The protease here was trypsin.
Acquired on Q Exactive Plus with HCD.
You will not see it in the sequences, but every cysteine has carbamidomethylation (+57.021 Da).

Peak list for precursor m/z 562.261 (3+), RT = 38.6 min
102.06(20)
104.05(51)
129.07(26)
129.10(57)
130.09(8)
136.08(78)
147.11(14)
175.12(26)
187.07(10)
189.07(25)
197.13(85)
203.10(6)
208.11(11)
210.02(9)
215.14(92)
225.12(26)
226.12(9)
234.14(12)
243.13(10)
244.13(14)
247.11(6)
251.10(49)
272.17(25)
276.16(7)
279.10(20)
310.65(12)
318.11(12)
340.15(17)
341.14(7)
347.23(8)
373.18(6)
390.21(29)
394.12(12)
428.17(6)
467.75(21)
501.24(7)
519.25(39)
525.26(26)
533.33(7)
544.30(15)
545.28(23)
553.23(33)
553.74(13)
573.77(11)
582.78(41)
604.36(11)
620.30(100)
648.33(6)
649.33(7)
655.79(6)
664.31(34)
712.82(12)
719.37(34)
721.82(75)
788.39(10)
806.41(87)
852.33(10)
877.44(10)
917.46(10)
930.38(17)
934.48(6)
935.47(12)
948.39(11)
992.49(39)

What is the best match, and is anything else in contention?
EIDYDDKSVTENTR (confidence 0.99)

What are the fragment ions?
y5 = 620.30; a2 = 215.14; y7 = 806.41; imm. Y = 136.08; y12^2 = 721.82; DY-28 internal = 251.10; y10^2 = 582.78; y4 = 519.25; y11^2 = 664.31; y6 = 719.37; y3 = 390.21; b2-18 = 225.12; y9^2 = 525.26; y1 = 175.12; y8^2 = 467.75; a1 = 102.06; DY internal = 279.10; b3-18 = 340.15; DK internal = 244.13; y5^2 = 310.65; DYD internal = 394.12; y12-18^2 = 712.82; b8-18 = 948.39; y10-18^2 = 573.77; y7-18 = 788.39; y8-17 = 917.46; b2 = 243.13; y4-18 = 501.24; y2 = 276.16; y8 = 934.48; y3-17 = 373.18; y11-17^2 = 655.79

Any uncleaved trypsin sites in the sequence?
Yes, 1; the enzyme did not cut after K7.

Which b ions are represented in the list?
b2.

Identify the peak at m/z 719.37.
m/z 719.37 is assigned as y6, that is, the last 6 residues (VTENTR), charge 1+.

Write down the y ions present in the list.
y1, y2, y3, y4, y5, y6, y7, y8, y9, y10, y11 and y12.